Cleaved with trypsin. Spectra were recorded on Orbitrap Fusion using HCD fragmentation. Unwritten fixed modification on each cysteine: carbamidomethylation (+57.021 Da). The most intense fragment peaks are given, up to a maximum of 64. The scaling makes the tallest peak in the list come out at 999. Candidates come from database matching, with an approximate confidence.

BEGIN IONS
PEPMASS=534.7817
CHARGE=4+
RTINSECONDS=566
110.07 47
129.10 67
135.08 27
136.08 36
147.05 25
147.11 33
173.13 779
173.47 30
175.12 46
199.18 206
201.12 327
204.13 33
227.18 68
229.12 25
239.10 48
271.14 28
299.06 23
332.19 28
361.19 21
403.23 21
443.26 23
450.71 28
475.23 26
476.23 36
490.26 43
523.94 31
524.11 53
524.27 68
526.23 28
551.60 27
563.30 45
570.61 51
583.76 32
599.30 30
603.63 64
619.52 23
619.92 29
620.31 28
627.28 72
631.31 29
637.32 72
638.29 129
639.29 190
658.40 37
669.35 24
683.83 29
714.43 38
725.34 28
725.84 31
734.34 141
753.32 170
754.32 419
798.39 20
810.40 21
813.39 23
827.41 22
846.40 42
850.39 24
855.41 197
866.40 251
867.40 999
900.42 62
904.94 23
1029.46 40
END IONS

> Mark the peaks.
147.11 = y1 +K | 204.13 = y2 +G | 332.19 = y3 +Q | 403.23 = y4 +A | 490.26 = y5 +S | 813.39 = y8 +GEH | 900.42 = y9 +S | 450.71 = y9(2+) | 1029.46 = y10 +E | 583.76 = y11(2+) +H | 627.28 = y12(2+) +S | 683.83 = y13(2+) +I | 734.34 = y14(2+) +T | 855.41 = y15(2+) +K[GG] | 570.61 = y15(3+) | 904.94 = y16(2+) +V | 603.63 = y16(3+) | 637.32 = y17(3+) +T | 227.18 = b2 +LL | 129.10 = y1-H2O | 725.34 = y14-H2O(2+) | 846.40 = y15-H2O(2+) | 199.18 = a2 | 443.26 = int(TVK[GG]) | 110.07 = H immonium | 725.84 = y14-H2O(2+) 13C

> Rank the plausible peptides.
LLTVK[GG]TISHESGEHSAQGK (confidence 0.99)

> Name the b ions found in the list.
b2.

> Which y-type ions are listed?
y1, y2, y3, y4, y5, y8, y9, y10, y11, y12, y13, y14, y15, y16 and y17.

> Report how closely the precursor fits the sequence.
Calc. m/z 534.7816, error +0.3 ppm.

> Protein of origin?
Endomucin (Emcn, Q9R0H2), residues 240 to 258.